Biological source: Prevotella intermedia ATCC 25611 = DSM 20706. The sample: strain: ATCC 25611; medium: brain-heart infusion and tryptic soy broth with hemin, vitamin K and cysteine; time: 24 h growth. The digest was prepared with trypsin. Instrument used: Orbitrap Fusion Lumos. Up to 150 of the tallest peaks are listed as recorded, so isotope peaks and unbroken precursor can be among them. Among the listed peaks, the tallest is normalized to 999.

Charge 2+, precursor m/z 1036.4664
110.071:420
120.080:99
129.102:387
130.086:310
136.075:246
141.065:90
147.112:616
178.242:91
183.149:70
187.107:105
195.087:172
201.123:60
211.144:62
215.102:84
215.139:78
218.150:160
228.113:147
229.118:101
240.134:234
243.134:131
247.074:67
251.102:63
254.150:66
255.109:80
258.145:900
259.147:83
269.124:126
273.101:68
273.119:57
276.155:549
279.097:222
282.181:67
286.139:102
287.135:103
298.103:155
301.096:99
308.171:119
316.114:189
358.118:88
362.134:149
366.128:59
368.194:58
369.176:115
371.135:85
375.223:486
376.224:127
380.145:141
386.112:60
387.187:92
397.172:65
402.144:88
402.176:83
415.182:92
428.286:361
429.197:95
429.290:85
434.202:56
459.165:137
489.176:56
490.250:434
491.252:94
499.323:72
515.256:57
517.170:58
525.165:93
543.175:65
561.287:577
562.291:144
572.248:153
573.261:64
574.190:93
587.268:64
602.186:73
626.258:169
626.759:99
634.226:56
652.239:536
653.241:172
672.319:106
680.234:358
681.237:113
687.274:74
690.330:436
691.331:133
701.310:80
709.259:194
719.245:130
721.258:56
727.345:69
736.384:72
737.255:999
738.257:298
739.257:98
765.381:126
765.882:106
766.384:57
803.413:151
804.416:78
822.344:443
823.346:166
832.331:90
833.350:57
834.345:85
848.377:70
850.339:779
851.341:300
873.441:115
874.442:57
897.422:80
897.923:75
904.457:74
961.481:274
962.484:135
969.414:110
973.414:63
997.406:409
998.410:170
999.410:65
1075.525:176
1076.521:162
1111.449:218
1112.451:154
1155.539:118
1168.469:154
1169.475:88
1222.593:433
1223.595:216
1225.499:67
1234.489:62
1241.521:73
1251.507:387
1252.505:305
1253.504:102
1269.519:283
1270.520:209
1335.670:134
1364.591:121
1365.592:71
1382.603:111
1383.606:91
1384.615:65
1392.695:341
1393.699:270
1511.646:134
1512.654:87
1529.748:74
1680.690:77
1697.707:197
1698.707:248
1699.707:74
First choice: YDTM(diox)HGIFNGTIEADVEK
Assignment confidence: highly likely
Calculated monoisotopic mass: 2070.9204 Da | Share of listed intensity explained: 84% | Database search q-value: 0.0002 | Neutral mass: 2070.918 Da
What each peak is:
b6: 737.255
y2-18: 258.145
b7: 850.339
y1: 147.112
y5: 561.287
y2: 276.155
a5: 652.239
y3: 375.223
a7: 822.344
y6: 690.330
y4: 490.250
y11: 1222.593
H immonium: 110.071
b8: 997.406
y1-18: 129.102
b11-18: 1251.507
b5: 680.234
y13: 1392.695
y1-17: 130.086
b11-18 13C: 1252.505
b7 13C: 851.341
b6 13C: 738.257
b11: 1269.519
y9: 961.481
y13 13C: 1393.699
b15 13C: 1698.707
Y immonium: 136.075
b2: 279.097
b9: 1111.449
y11 13C: 1223.595
b11 13C: 1270.520
b15: 1697.707
a6: 709.259
internal EAD: 316.114
y10: 1075.525
a5 13C: 653.241
internal HG: 195.087
b8 13C: 998.410
b11-18^2: 626.258
a7 13C: 823.346
y10 13C: 1076.521
internal EAD-18: 298.103
b10: 1168.469
b9 13C: 1112.451
y7: 803.413
b3-18: 362.134
y5 13C: 562.291
b3: 380.145
internal TM(diox)HG: 459.165
y9 13C: 962.484
y12: 1335.670
b13: 1511.646
y6 13C: 691.331
internal IE: 243.134
b6-18: 719.245
y3 13C: 376.224
y14^2: 765.381
b12-18: 1364.591
internal HGI: 308.171
b5 13C: 681.237
b12: 1382.603
a8: 969.414
y6-18: 672.319
y14^2 13C: 765.882
internal DV-28: 187.107
internal ADV: 286.139
b11-18 13C2: 1253.504
internal VE: 229.118
b11-18^2 13C: 626.759
F immonium: 120.080
internal M(diox)H: 301.096
b6 13C2: 739.257
internal IEAD: 429.197
y4 13C: 491.252
b4-18: 525.165
internal EADV: 415.182
b12 13C: 1383.606
b7-18: 832.331
b10 13C: 1169.475
internal TM(diox)H: 402.144
internal M(diox)HG: 358.118
b13 13C: 1512.654
internal DV: 215.102
y2-18 13C: 259.147
internal NGT-18: 255.109
y16^2: 897.422
y7 13C: 804.416
internal TI: 215.139
b15-17: 1680.690
y16^2 13C: 897.923
y8: 904.457
y14: 1529.748
b15 13C2: 1699.707
a11: 1241.521
b12-18 13C: 1365.592
internal M(diox)H-28: 273.101
b4: 543.175
b12 13C2: 1384.615
b8 13C2: 999.410
a2: 251.102
internal VE-28: 201.123
internal DTM(diox)H: 517.170
internal NGT: 273.119
y14^2 13C2: 766.384